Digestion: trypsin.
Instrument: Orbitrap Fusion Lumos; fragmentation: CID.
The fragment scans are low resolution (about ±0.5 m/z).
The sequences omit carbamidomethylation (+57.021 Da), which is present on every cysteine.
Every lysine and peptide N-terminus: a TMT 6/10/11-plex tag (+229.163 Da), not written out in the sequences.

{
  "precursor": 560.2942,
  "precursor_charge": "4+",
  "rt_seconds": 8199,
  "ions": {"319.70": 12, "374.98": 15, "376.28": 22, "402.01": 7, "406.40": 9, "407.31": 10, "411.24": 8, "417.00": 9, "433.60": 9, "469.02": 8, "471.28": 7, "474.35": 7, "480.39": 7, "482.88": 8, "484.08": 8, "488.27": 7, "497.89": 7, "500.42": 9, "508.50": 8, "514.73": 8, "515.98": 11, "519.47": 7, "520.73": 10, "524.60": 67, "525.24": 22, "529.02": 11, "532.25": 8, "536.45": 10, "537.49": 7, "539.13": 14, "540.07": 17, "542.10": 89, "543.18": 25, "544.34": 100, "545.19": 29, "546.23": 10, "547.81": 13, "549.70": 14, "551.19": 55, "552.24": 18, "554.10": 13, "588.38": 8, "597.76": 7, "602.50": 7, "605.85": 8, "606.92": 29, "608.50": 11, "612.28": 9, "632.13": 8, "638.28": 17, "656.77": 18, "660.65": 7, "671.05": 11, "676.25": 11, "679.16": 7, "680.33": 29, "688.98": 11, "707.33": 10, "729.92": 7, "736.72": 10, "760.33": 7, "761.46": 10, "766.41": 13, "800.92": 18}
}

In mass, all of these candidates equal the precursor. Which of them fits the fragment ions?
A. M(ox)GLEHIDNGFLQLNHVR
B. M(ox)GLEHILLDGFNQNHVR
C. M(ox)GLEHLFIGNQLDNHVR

Select A (M(ox)GLEHIDNGFLQLNHVR). b and y ions that find a matching peak: 15 for A, 9 for B and 10 for C.

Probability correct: 0.99
Fragment annotation: y9++ 542.10, b10++ 680.33, b9++ 606.92, y4+ 525.24, b12++ 800.92, y11++ 656.77, y5+ 638.28, y6+ 766.41, b4+ 676.25, b5++ 407.31, y3+ 411.24